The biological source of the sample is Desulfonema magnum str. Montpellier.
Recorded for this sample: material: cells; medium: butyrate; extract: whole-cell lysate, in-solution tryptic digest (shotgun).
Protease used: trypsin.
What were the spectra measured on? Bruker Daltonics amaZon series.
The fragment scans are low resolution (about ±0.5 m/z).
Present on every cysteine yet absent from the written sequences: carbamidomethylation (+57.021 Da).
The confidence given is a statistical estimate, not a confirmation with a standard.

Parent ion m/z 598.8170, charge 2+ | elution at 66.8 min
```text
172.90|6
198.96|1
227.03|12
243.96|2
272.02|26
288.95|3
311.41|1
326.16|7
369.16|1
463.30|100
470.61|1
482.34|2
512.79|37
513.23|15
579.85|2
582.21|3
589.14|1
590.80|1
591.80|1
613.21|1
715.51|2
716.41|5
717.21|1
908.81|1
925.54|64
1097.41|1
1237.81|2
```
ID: TAVPIDPEVQK, probable
PTMs: none
Chemical formula: C53H89N13O18
Theoretical neutral mass: 1195.6449 Da
Error: -21.2 ppm
Backbone bonds with an ion: 3 of 10
Measured neutral mass: 1195.619 Da
Order taken from the database: T1-A2, P4-I5, D6-K11
Ions assigned: 925.54 is y(8); 463.30 is y(8)++; 512.79 is y(9)++; 172.90 is b(2); 272.02 is b(3); 482.34 is b(5); 582.21 is y(5)-H2O; 243.96 is a(3)